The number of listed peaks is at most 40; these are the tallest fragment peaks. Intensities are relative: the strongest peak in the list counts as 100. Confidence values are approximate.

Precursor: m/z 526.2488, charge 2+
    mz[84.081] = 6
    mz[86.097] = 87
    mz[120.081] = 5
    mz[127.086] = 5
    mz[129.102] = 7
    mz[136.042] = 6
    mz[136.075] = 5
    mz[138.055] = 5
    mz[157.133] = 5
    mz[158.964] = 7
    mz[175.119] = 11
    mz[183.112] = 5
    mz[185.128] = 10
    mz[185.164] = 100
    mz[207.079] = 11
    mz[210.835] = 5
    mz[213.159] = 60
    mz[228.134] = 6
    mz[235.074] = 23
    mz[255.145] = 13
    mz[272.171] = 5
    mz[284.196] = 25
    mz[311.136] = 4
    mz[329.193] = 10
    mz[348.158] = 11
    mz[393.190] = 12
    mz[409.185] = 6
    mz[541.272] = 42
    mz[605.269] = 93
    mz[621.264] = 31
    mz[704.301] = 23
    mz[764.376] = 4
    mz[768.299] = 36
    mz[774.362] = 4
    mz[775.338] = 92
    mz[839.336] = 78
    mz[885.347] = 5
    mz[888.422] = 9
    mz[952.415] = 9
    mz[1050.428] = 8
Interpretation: VLAM[+31.9898]PDAM[+15.9949]R
Reliability: 90%
Elemental formula: C42H74N12O15S2
Calculated mass: 1050.4838 Da
Share of listed intensity explained: 84%
Cleavages seen: 6 of 8
Ions assigned: 185.164 -> a2; 605.269 -> y5; 775.338 -> y7-CH4SO; 86.097 -> imm L/I; 839.336 -> y7; 213.159 -> b2; 541.272 -> y5-CH4SO; 768.299 -> y6; 284.196 -> b3; 235.074 -> int. AM[+31.9898]; 704.301 -> y6-CH4SO; 393.190 -> y3; 348.158 -> int. LAM[+31.9898]; 175.119 -> y1; 207.079 -> int. AM[+31.9898]-CO; 185.128 -> int. LA; 329.193 -> y3-CH4SO; 952.415 -> y8; 888.422 -> y8-CH4SO; 157.133 -> int. LA-CO

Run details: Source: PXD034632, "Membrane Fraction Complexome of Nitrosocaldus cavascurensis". The sample material stems from Candidatus Nitrosocaldus cavascurensis. Sample details: material: cell membrane fraction; medium: freshwater medium with 1 mM ammonium chloride and 1 mM pyruvate; setting: bioreactor batch culture at 68 °C, pH 7.0; extract: n-dodecyl-beta-D-maltoside solubilized membrane proteins, blue-native PAGE gel bands. Digestion was done with trypsin. Instrument of acquisition: Q Exactive HF. Fragments with a clear isotope pattern were recalculated as singly charged ions.